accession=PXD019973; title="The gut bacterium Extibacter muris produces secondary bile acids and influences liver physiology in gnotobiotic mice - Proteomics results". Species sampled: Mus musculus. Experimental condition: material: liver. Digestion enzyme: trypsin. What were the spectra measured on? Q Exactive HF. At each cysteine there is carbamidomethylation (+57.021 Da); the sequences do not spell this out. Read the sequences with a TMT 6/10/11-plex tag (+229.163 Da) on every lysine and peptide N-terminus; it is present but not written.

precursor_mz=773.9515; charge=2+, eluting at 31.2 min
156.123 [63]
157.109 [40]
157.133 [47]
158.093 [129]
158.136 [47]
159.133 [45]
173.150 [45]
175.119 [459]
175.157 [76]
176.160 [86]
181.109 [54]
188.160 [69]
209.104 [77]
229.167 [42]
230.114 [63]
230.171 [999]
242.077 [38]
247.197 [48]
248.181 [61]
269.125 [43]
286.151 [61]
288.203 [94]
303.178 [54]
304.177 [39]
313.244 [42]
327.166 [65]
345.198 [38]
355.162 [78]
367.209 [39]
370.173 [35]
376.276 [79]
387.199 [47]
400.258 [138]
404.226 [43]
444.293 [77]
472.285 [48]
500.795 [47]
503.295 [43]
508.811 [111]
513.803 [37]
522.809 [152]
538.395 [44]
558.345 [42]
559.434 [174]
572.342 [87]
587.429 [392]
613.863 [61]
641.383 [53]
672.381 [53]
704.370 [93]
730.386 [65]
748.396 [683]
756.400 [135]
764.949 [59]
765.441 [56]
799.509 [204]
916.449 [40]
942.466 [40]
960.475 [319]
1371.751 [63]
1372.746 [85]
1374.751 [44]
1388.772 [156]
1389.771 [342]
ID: KPDGSTVTQR
Assignment confidence: confident, 99%
Calculated mass: 1545.8881 Da
Precursor mass error: +0.3 ppm
Observed mass: 1545.888 Da
Residues the ladder does not order: P2-D3, G4-S5
Marked peaks:
mz,ion
157.109,y1-18
158.093,y1-17
175.119,y1
230.114,internal TQ
230.171,cleaved tag
286.151,y2-17
303.178,y2
387.199,y3-17
404.226,y3
472.285,b5^2+
503.295,y4
513.803,b6-18^2+
522.809,b6^2+
559.434,a1
572.342,b7^2+
587.429,b1
613.863,b8-18^2+
730.386,y7-18
748.396,y7
764.949,precursor-18^2+
765.441,precursor-17^2+
799.509,b3
942.466,y9-18
960.475,y9